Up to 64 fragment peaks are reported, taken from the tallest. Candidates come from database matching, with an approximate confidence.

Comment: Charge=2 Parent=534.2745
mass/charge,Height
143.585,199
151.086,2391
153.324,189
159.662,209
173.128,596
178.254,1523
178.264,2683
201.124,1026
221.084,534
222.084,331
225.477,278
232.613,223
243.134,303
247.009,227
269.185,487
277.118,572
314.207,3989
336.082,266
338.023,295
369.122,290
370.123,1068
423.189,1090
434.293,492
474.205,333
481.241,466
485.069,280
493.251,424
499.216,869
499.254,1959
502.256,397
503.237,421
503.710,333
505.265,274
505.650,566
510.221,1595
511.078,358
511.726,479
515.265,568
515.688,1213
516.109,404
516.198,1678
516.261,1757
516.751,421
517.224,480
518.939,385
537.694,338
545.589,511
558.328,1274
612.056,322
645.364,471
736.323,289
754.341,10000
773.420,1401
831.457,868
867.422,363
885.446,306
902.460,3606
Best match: TVLPFSQEF (99%)
PTMs: none | Precursor error: +0.9 ppm | From protein: Cytoplasmic FMR1-interacting protein 1 (CYFIP1, Q7L576) | Measured neutral mass: 1066.534 Da | Stretches of unproven order: T1-V2, P4-F5
Peak assignments:
mz,ion
173.13,a2
201.12,b2
277.12,y2-H2O
314.21,b3
423.19,y3
510.22,y4
558.33,b5
645.36,b6
736.32,y6-H2O
754.34,y6
773.42,b7
867.42,y7
902.46,b8

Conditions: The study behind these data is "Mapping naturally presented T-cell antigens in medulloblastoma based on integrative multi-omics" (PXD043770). The sample originates from Homo sapiens. Sample conditions: material: brain tumor tissue; clinical group: medulloblastoma; extract: HLA class I immunoprecipitation (W6/32). Take into account that no protease digestion was applied to these peptides. Which instrument and fragmentation? Orbitrap Fusion Lumos and CID.